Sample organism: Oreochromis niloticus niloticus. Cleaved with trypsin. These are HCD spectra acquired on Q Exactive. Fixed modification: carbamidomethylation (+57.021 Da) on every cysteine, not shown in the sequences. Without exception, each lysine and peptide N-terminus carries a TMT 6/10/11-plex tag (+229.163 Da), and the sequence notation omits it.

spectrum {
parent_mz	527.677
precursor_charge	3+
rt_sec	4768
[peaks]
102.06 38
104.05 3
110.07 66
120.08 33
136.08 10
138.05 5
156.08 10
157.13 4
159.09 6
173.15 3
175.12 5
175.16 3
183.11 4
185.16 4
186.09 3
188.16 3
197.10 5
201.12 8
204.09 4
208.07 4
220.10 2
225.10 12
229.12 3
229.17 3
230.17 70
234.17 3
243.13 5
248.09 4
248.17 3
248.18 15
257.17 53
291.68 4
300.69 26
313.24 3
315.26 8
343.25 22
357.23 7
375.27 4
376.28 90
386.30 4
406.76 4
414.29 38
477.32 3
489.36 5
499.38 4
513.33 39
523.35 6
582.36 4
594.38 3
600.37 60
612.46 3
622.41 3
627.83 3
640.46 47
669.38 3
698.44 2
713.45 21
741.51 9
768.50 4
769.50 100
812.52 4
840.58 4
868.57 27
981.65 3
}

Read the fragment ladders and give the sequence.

The precursor appears at m/z 527.677 with charge 3+; its neutral mass is 1580.009 Da.

y fragments, read from the C-terminus, starting with one water and one proton (19.018):
y1 376.28: +357.26 = K(+229.16)
y2 513.33: +137.05 = H
y3 600.37: +87.04 = S
y4 713.45: +113.08 = L/I
y5 812.52: +99.07 = V
Subtracting the last y ion from MH+: 768.50 = residues not identified by this step

From the N-terminus, the b series, with one proton (1.007) as its origin:
b1 343.25: +342.24 = L/I with the terminal +229.16
b2 414.29: +71.04 = A
b4 640.46: +226.17 = a gap consistent with L/I + L/I
b5 769.50: +129.04 = E
b6 868.57: +99.07 = V
b7 981.65: +113.08 = L/I
From the end of the b ladder to the whole peptide (MH+, less water): 581.36 = residues not identified by this step

Result: LA<226.17>EVLSHK, incomplete where a mass is shown. Mass does not tell L from I, so L stands for either.

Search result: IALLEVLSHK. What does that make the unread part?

- LL: calculated 226.168, observed 226.17
Its calculated mass is 1580.007 Da, and the precursor gives 1580.009.

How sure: confident
Fragment ions: E immonium at 102.06, H immonium at 110.07, internal LS-H2O at 183.11, internal SH-CO at 197.10, internal LS at 201.12, internal SH at 225.10, internal EV at 229.12, intact tag at 230.17, internal LE at 243.13, y2++ at 257.17, y3-H2O++ at 291.68, y3++ at 300.69, a1 at 315.26, b1 at 343.25, y4++ at 357.23, y1 at 376.28, a2 at 386.30, y5++ at 406.76, b2 at 414.29, a3 at 499.38, y2 at 513.33, y3-H2O at 582.36, y3 at 600.37, a4 at 612.46, b4 at 640.46, y4 at 713.45, a5 at 741.51, b5 at 769.50, y5 at 812.52, a6 at 840.58, b6 at 868.57, b7 at 981.65